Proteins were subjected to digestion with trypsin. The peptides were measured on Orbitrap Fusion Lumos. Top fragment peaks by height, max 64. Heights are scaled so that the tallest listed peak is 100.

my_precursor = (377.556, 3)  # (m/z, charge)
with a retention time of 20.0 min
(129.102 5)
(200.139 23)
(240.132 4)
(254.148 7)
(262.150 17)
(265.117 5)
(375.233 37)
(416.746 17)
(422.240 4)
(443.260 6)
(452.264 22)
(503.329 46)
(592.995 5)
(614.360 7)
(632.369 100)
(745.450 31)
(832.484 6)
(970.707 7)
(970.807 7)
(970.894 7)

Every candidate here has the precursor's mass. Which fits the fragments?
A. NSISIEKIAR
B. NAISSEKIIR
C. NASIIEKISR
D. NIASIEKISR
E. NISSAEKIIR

D, which is NIASIEKISR. Per candidate, the matched b and y ions number 1 for A, 4 for B, 5 for C, 8 for D and 2 for E.

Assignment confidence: high, 99%
Marked peaks:
200.139 → a2
262.150 → y2
375.233 → y3
416.746 → y7++
443.260 → y8-H2O++
452.264 → y8++
503.329 → y4
614.360 → y5-H2O
632.369 → y5
745.450 → y6
832.484 → y7